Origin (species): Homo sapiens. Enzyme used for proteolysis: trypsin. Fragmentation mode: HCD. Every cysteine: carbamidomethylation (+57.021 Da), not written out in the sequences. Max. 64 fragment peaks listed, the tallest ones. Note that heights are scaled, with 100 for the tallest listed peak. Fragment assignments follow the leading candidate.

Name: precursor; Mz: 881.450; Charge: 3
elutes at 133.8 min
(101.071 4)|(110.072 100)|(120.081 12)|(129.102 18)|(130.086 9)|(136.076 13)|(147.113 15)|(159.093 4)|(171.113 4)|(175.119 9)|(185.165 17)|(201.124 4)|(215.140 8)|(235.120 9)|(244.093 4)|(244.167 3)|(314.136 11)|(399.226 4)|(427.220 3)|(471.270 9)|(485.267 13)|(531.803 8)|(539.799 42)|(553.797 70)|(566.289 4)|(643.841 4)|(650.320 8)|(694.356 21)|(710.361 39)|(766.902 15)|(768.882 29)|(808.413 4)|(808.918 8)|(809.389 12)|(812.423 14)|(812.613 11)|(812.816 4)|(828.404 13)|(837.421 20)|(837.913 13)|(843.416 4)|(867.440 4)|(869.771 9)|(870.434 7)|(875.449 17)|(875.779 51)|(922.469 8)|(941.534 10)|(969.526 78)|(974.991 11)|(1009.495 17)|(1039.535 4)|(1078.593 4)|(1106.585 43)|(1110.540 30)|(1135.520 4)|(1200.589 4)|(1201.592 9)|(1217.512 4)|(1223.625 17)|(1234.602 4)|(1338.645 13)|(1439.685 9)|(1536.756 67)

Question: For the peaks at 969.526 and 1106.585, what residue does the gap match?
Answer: Observed 137.059, residue mass 137.059, matched to histidine (H).

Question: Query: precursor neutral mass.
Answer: M = (m/z − 1.00728) × 3 = 2641.328 Da.

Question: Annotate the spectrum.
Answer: 175.119: y1 +R; 566.289: y4 +YVE; 694.356: y5 +Q; 809.389: y6 +D; 922.469: y7 +L; 1009.495: y8 +S; 1110.540: y9 +T; 1223.625: y10 +I; 1338.645: y11 +D; 1439.685: y12 +T; 1536.756: y13 +P; 768.882: y13²⁺; 837.421: y14²⁺ +H; 969.526: b8; 485.267: b8²⁺; 1106.585: b9 +H; 553.797: b9²⁺; 710.361: b12²⁺ +PTD; 766.902: b13²⁺ +I; 974.991: b17²⁺; 1234.602: b21²⁺; 828.404: y14-H2O²⁺; 643.841: b11-H2O²⁺; 808.413: b14-H2O²⁺; 808.918: b14-NH3²⁺; 941.534: a8; 1078.593: a9; 875.449: prec-H2O³⁺; 875.779: prec-NH3³⁺; 201.124: internal-SL; 215.140: internal-IT; 235.120: internal-HP; 244.093: internal-DQ; 314.136: internal-PTD; 427.220: internal-PTDI; 101.071: immonium Q; 110.072: immonium H; 120.081: immonium F; 136.076: immonium Y

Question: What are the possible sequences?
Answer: LLRFQSSHHPTDITSLDQYVER
Certainty: almost certain, 99%

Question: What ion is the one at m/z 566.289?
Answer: That peak, m/z 566.289, is y4: the last 4 residues (YVER), charge 1+.

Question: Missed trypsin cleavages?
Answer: Cleavage did not occur after R3; the total is 1.

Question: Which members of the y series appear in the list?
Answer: y1, y4, y5, y6, y7, y8, y9, y10, y11, y12, y13 and y14.

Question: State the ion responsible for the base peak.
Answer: The peak at m/z 110.072 belongs to immonium H, i.e. the immonium ion of histidine.